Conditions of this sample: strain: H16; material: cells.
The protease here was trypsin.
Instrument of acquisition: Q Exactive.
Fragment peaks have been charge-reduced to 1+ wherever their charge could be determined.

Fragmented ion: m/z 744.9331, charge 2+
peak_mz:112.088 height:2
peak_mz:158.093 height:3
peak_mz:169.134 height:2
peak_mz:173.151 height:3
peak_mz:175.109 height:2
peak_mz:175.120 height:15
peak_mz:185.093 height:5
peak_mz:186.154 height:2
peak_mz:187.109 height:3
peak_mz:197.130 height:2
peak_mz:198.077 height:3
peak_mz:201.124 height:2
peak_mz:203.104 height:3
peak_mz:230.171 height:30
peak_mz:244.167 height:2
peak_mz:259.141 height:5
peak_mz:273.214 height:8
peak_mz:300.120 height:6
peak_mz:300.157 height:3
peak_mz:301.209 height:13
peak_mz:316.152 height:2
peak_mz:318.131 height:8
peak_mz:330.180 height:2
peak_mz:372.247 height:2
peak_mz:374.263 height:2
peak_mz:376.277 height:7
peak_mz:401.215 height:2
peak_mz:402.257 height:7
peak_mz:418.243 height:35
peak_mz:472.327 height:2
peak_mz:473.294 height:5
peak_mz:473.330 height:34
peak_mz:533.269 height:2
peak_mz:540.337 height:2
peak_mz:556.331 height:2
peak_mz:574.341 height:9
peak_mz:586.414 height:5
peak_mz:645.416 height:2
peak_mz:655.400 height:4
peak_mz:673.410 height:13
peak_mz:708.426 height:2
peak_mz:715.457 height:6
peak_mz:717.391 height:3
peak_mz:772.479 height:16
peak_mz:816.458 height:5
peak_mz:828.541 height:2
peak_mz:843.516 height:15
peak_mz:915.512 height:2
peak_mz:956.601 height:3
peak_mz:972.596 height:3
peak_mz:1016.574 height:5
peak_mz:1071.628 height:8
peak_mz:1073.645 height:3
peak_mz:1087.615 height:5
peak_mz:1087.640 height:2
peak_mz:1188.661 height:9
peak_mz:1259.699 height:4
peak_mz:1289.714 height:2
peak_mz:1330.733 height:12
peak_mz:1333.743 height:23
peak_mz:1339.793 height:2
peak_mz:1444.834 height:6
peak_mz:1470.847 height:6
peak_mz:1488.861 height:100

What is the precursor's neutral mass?
The neutral mass is 1487.852 Da, from (m/z − 1.00728) × 2.

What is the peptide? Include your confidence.
* (tmt)-ATATVVAIDAATR 99%

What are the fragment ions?
| m/z | ion |
|---|---|
| 112.088 | imm R-17 |
| 158.093 | y1-17 |
| 175.120 | y1 |
| 230.171 | whole tag |
| 259.141 | y2-17 |
| 273.214 | a1 |
| 300.157 | internal AID |
| 301.209 | b1 |
| 330.180 | y3-17 |
| 374.263 | a2 |
| 401.215 | y4-17 |
| 402.257 | b2 |
| 418.243 | y4 |
| 473.294 | b3 |
| 533.269 | y5 |
| 556.331 | b4-18 |
| 574.341 | b4 |
| 645.416 | a5 |
| 655.400 | b5-18 |
| 673.410 | b5 |
| 717.391 | y7 |
| 772.479 | b6 |
| 816.458 | y8 |
| 843.516 | b7 |
| 956.601 | b8 |
| 1016.574 | y10 |
| 1071.628 | b9 |
| 1087.615 | y11 |
| 1188.661 | y12 |
| 1488.861 | precursor |